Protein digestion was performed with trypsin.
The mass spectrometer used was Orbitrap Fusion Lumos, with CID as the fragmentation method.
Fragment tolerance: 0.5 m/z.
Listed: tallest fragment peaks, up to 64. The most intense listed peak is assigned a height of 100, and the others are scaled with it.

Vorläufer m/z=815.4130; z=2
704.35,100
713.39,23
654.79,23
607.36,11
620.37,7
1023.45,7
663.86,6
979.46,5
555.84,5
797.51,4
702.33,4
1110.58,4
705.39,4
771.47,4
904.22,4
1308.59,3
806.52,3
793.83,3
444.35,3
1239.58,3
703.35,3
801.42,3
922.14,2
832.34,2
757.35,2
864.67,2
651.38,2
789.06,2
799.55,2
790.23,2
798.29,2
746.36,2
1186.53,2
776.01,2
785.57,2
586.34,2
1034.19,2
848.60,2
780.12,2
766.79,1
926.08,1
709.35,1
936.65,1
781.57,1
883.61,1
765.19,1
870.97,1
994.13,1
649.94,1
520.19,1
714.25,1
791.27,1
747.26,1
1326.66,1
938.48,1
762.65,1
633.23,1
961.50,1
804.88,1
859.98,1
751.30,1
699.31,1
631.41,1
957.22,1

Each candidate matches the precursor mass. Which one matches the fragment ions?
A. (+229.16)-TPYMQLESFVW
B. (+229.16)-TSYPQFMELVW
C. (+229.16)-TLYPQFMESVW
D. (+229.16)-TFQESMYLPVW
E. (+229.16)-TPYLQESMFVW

C, peptide (+229.16)-TLYPQFMESVW. Matched ions (b and y): 2 for A, 2 for B, 14 for C, 1 for D and 6 for E.

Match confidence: high, 99%
Fragment ions: 704.35 b4; 607.36 b3; 1023.45 y8; 979.46 b6; 1110.58 b7; 705.39 b4+i; 1308.59 b9-H2O; 806.52 precursor-H2O^2; 444.35 b2; 1239.58 b8; 832.34 b5; 651.38 y5